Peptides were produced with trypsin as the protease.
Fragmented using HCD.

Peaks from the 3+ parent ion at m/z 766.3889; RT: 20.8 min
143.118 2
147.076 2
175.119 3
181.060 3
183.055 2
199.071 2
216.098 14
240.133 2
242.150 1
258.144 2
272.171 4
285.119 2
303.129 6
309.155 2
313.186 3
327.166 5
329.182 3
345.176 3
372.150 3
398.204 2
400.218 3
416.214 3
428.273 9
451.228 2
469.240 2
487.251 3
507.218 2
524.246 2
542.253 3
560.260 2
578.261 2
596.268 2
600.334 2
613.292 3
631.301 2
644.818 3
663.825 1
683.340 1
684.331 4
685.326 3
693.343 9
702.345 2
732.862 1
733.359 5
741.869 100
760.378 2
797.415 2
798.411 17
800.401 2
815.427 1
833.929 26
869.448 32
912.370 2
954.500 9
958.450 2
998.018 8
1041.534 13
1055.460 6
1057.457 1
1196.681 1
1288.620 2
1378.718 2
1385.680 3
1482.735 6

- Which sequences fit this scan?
  1. SQSSK(+42.01)AAIPPPVYEEQDRPR	0.99

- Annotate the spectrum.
    175.119 y1
  272.171 y2
  428.273 y3
  800.401 y6
  1288.620 y10
  644.818 y10²⁺
  1385.680 y11
  693.343 y11²⁺
  1482.735 y12
  741.869 y12²⁺
  798.411 y13²⁺
  833.929 y14²⁺
  869.448 y15²⁺
  954.500 y16²⁺
  998.018 y17²⁺
  1041.534 y18²⁺
  216.098 b2
  303.129 b3
  631.301 b6
  702.345 b7
  815.427 b8
  732.862 y12-H2O²⁺
  733.359 y12-NH3²⁺
  199.071 b2-NH3
  285.119 b3-H2O
  372.150 b4-H2O
  542.253 b5-H2O
  613.292 b6-H2O
  684.331 b7-H2O
  797.415 b8-H2O
  760.378 parent-H2O³⁺
  240.133 SK(+42.01)-H2O internal
  242.150 K(+42.01)A internal
  258.144 SK(+42.01) internal
  313.186 K(+42.01)AA internal
  327.166 SSK(+42.01)-H2O internal
  329.182 SK(+42.01)A internal
  345.176 SSK(+42.01) internal
  400.218 SK(+42.01)AA internal
  416.214 SSK(+42.01)A internal
  683.340 PPPVYE internal
  143.118 immonium K(ac)

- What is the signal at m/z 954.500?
  The peak at m/z 954.500 is assigned to y16²⁺, which represents the last 16 residues (KAAIPPPVYEEQDRPR), charge 2+.

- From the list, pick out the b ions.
  b2, b3, b6, b7 and b8.

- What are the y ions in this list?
  y1, y2, y3, y6, y10, y11, y12, y13, y14, y15, y16, y17 and y18.

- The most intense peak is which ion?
  The peak at m/z 741.869 is the ion y12²⁺, which here means the last 12 residues (PPPVYEEQDRPR), charge 2+.